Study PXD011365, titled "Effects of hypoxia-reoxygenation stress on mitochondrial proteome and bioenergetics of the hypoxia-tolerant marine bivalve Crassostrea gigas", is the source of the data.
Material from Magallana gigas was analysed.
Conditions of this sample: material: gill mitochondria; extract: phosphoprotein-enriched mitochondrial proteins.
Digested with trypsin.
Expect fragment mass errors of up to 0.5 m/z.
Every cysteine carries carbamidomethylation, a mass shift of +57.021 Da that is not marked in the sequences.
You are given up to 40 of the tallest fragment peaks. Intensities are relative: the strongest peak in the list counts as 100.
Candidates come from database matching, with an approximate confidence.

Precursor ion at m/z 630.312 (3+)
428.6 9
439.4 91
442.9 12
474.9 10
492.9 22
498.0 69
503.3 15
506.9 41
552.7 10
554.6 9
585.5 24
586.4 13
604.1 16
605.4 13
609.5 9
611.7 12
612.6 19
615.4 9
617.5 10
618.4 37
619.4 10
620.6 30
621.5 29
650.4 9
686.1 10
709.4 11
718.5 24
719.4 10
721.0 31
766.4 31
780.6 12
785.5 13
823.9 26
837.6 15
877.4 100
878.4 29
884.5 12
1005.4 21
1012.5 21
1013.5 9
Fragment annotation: y6 at 709.4, y8 +PA at 877.4, y8(2+) at 439.4, y9(2+) +A at 474.9, y10 +G at 1005.4, y10(2+) at 503.3, y11(2+) +V at 552.7, y12(2+) +L at 609.5, y16(2+) at 766.4, b6 at 615.4, b8 +GL at 785.5, b9 +V at 884.5, b9(2+) at 442.9, b11 +GA at 1012.5, b11(2+) at 506.9, b11-H2O(2+) at 498.0, y8+i at 878.4, b11+i at 1013.5
Proposed peptide: DKNVGTGLVGAPACGDVMK [99%]
Mods: only the fixed ones
Elemental formula: C78H133N23O27S2
Share of listed intensity explained: 57%
Residues the ladder does not order: D1-N3, V4-T6, P12-A13, C14-K19